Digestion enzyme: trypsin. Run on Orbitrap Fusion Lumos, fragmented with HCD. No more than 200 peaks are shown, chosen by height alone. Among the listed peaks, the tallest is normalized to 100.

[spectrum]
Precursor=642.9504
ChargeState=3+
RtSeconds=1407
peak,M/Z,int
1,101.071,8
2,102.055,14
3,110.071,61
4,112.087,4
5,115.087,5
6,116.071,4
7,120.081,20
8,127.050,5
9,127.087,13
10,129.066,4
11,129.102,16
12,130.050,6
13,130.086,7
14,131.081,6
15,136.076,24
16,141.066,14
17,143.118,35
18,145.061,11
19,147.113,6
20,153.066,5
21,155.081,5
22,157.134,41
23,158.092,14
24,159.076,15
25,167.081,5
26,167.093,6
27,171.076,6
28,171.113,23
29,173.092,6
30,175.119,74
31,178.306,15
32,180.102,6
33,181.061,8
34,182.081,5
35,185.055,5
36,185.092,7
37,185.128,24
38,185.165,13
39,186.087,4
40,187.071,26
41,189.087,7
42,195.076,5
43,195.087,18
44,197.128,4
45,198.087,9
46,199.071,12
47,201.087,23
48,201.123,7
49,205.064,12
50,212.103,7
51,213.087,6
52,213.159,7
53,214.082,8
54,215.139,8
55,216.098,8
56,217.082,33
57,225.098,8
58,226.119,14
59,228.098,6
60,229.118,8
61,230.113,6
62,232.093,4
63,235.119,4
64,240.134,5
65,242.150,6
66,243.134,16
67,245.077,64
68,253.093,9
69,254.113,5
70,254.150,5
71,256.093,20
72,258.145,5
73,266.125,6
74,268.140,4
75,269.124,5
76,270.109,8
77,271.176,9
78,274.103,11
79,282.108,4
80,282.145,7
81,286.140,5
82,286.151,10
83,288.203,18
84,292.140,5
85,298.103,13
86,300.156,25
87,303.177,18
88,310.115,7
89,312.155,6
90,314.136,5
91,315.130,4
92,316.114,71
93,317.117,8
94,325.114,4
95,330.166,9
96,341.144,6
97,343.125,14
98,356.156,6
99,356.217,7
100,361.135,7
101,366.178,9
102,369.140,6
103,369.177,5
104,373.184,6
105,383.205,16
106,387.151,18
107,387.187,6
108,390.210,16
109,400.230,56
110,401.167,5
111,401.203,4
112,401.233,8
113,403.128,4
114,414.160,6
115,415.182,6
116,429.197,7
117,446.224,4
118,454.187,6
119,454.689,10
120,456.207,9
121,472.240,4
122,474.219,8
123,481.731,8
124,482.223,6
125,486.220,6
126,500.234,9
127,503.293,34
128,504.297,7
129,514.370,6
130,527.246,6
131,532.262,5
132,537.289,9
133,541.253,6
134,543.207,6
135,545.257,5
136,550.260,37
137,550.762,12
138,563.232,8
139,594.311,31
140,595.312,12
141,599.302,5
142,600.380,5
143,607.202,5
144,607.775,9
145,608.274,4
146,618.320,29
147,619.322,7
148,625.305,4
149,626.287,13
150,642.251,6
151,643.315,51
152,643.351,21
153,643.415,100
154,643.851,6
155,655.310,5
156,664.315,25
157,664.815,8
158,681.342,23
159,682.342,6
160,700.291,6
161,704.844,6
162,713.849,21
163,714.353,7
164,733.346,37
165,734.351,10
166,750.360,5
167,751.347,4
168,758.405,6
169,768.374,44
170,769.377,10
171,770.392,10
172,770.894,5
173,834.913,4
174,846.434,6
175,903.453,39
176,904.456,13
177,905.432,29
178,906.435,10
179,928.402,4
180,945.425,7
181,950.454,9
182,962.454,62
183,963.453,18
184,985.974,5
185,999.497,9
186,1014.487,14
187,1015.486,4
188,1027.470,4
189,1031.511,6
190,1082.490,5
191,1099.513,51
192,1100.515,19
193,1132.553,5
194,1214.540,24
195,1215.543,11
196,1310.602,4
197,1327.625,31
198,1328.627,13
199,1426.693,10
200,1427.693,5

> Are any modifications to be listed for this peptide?
Yes. On the peptide: oxidation on M1.

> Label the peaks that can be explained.
m/z 101.071: imm(Q)
m/z 102.055: imm(E)
m/z 112.087: imm(R-NH3)
m/z 141.066: b2-CH4SO
m/z 158.092: y1-NH3
m/z 175.119: y1
m/z 205.064: b2
m/z 228.098: b3-CH4SO
m/z 286.151: y2-NH3
m/z 303.177: y2
m/z 373.184: y3-NH3
m/z 390.210: y3
m/z 403.128: b4-H2O
m/z 414.160: b5-CH4SO
m/z 503.293: y4
m/z 504.297: y4+i
m/z 543.207: b6-CH4SO
m/z 607.202: b6
m/z 618.320: y5
m/z 619.322: y5+i
m/z 733.346: y6
m/z 734.351: y6+i
m/z 846.434: y7
m/z 903.453: y8
m/z 904.456: y8+i
m/z 1014.487: y9-NH3
m/z 1015.486: y9-NH3+i
m/z 1031.511: y9
m/z 1132.553: y10

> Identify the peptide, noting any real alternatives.
M(+15.99)GSEGESTTQGLDDLSQR (prob. 99%)

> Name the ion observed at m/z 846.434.
At m/z 846.434: y7, corresponding to the last 7 residues (LDDLSQR), charge 1+.